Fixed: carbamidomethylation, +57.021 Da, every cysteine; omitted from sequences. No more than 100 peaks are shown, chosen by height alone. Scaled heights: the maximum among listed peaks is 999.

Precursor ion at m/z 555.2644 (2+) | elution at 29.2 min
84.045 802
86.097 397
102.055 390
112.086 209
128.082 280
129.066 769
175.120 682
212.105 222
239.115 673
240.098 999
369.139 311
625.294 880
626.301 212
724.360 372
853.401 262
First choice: QQEVSEFSR
Chance of being right: 0.99
Formula: C46H72N14O18
Calculated monoisotopic mass: 1108.5149 Da
Precursor mass error: -0.6 ppm
Intensity explained: 78%
Bond coverage: 4 of 8
Measured neutral mass: 1108.514 Da
Peak annotations:
ion	m/z
imm(E-H2O)	84.045
imm(E)	102.055
imm(R-NH3)	112.086
y1	175.120
b2-H2O	239.115
b2-NH3	240.098
b3-NH3	369.139
y5	625.294
y5 isotope	626.301
y6	724.360
y7	853.401

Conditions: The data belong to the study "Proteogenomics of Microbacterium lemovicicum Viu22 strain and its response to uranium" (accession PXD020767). Sample: Microbacterium sp. LEw-1055. Sample conditions: strain: Viu22. Proteins were subjected to digestion with trypsin. Tandem mass spectra were obtained on Q Exactive HF.